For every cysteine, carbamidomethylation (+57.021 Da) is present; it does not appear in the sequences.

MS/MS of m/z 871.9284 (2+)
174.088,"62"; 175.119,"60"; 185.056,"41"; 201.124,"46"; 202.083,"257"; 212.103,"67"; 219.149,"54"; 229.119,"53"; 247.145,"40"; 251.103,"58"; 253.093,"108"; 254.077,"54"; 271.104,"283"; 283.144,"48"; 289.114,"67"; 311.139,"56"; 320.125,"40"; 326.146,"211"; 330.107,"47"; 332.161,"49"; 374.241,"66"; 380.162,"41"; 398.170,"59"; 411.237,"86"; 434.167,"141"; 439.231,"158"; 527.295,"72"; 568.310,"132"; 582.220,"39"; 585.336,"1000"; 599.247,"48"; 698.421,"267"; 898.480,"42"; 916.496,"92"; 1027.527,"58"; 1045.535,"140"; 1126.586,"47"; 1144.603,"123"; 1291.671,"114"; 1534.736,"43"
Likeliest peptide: NSSYFVEW[+31.9898]IPNNIK
Chance of being right: 0.90
Formula: C80H115N19O25; Error: +6.4 ppm; Share of listed intensity explained: 88%; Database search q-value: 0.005; Residues the ladder does not order: N1-S2, P10-N11, N12-K14
Labelled peaks:
| m/z | ion |
|---|---|
| 374.24 | y3 |
| 585.34 | y5 |
| 698.42 | y6 |
| 916.50 | y7 |
| 1045.54 | y8 |
| 1144.60 | y9 |
| 1291.67 | y10 |
| 202.08 | b2 |
| 289.11 | b3 |
| 599.25 | b5 |
| 568.31 | y5-NH3 |
| 1027.53 | y8-H2O |
| 1126.59 | y9-H2O |
| 185.06 | b2-NH3 |
| 271.10 | b3-H2O |
| 434.17 | b4-H2O |
| 582.22 | b5-NH3 |
| 174.09 | a2 |
| 201.12 | int(VE-CO) |
| 212.10 | int(PN) |
| 219.15 | int(FV-CO) |
| 229.12 | int(VE) |
| 247.15 | int(FV) |
| 251.10 | int(SY) |
| 283.14 | int(YF-CO) |
| 311.14 | int(YF) |
| 326.15 | int(PNN) |
| 332.16 | int(W[+31.9898]I) |
| 380.16 | int(SYF-H2O) |
| 398.17 | int(SYF) |
| 439.23 | int(IPNN) |

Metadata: Cleaved with trypsin. The mass spectrometer was Q Exactive.